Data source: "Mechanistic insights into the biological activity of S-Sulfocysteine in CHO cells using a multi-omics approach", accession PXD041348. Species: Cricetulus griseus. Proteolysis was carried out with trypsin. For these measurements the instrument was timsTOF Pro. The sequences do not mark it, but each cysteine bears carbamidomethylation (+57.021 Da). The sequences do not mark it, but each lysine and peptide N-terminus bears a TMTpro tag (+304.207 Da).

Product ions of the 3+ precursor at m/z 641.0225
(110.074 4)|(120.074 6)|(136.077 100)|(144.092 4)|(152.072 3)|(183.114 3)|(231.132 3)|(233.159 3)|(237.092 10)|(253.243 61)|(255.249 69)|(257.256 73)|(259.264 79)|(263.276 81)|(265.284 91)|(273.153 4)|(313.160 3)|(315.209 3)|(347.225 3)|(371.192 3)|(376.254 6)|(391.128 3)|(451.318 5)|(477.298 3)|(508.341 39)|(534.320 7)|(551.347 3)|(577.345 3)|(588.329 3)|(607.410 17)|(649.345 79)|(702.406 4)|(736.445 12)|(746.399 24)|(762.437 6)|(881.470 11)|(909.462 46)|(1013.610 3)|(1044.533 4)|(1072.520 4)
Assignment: ATGDPYYLEVGK
Estimated probability: 99%
Calculated mass: 1920.0490 Da
Backbone bonds with an ion: 11 of 11
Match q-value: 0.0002
From protein: alpha-1,2-Mannosidase (Edem3, A0A8C2LLA7)
Protein's organism: Cricetulus griseus
Fragment matches:
(110.074 4) ?|(120.074 6) ?|(136.077 100) imm(Y)|(144.092 4) ?|(152.072 3) ?|(183.114 3) ?|(231.132 3) ?|(233.159 3) ?|(237.092 10) ?|(253.243 61) ?|(255.249 69) ?|(257.256 73) ?|(259.264 79) ?|(263.276 81) ?|(265.284 91) ?|(273.153 4) ?|(313.160 3) ?|(315.209 3) ?|(347.225 3) ?|(371.192 3) ?|(376.254 6) b1|(391.128 3) ?|(451.318 5) y1|(477.298 3) b2|(508.341 39) y2|(534.320 7) b3|(551.347 3) ?|(577.345 3) ?|(588.329 3) y7++|(607.410 17) y3|(649.345 79) b4|(702.406 4) ?|(736.445 12) y4|(746.399 24) b5|(762.437 6) ?|(881.470 11) a6|(909.462 46) b6|(1013.610 3) ?|(1044.533 4) a7|(1072.520 4) b7